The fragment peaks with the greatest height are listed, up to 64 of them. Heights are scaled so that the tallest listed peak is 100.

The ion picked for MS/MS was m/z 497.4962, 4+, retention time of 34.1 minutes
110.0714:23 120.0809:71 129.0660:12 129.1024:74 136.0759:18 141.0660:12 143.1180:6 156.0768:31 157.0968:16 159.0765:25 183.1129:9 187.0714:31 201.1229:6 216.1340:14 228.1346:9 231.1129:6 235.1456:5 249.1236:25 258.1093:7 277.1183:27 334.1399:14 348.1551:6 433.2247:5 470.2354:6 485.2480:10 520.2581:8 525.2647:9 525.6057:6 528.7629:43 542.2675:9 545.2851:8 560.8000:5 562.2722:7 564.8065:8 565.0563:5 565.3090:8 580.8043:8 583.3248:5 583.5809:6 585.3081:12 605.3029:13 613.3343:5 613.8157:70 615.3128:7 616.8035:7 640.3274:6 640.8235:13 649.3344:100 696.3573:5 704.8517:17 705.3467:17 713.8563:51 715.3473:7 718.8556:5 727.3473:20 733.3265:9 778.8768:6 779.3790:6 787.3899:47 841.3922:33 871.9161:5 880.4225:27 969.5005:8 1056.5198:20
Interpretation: AGVGEFEAGISKNGQTREH (confident)
Modified residues: none
Monoisotopic mass: 1985.9555 Da
Precursor error: +0.1 ppm
Explained intensity: 84%
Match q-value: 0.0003
Residues the ladder does not order: A1-G2, G4-E5, G14-Q15, T16-E18
Assignments:
110.0714 23 H immonium
120.0809 71 F immonium
129.0660 12 b2
129.1024 74 int. GV-CO
136.0759 18 n/a
141.0660 12 n/a
143.1180 6 n/a
156.0768 31 y1
157.0968 16 int. GV
159.0765 25 int. GE-CO
183.1129 9 int. IS-H2O
187.0714 31 int. GE
201.1229 6 int. IS
216.1340 14 int. SK
228.1346 9 b3
231.1129 6 n/a
235.1456 5 n/a
249.1236 25 int. EF-CO
258.1093 7 int. EAG
277.1183 27 int. EF
334.1399 14 int. GEF
348.1551 6 int. FEA
433.2247 5 y12 3+
470.2354 6 n/a
485.2480 10 y8 2+
520.2581 8 n/a
525.2647 9 y14 3+
525.6057 6 n/a
528.7629 43 y9 2+
542.2675 9 y4
545.2851 8 n/a
560.8000 5 n/a
562.2722 7 n/a
564.8065 8 n/a
565.0563 5 n/a
565.3090 8 n/a
580.8043 8 n/a
583.3248 5 n/a
583.5809 6 n/a
585.3081 12 y10 2+
605.3029 13 y11-NH3 2+
613.3343 5 n/a
613.8157 70 y11 2+
615.3128 7 n/a
616.8035 7 n/a
640.3274 6 y12-H2O 2+
640.8235 13 y12-NH3 2+
649.3344 100 y12 2+
696.3573 5 n/a
704.8517 17 y13-H2O 2+
705.3467 17 y13-NH3 2+
713.8563 51 y13 2+
715.3473 7 n/a
718.8556 5 n/a
727.3473 20 y6
733.3265 9 n/a
778.8768 6 y14-NH3 2+
779.3790 6 y14-NH3 2+ iso1
787.3899 47 y14 2+
841.3922 33 y7
871.9161 5 y16-NH3 2+
880.4225 27 y16 2+
969.5005 8 n/a
1056.5198 20 y9

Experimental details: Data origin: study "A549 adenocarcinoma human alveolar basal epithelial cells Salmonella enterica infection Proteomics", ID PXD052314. The study's record names Escherichia coli and Homo sapiens. Recorded for this sample: strain: A549; material: cells. Protease treatment was omitted before the peptides were measured. Instrument = Orbitrap Exploris 480; fragmentation = HCD.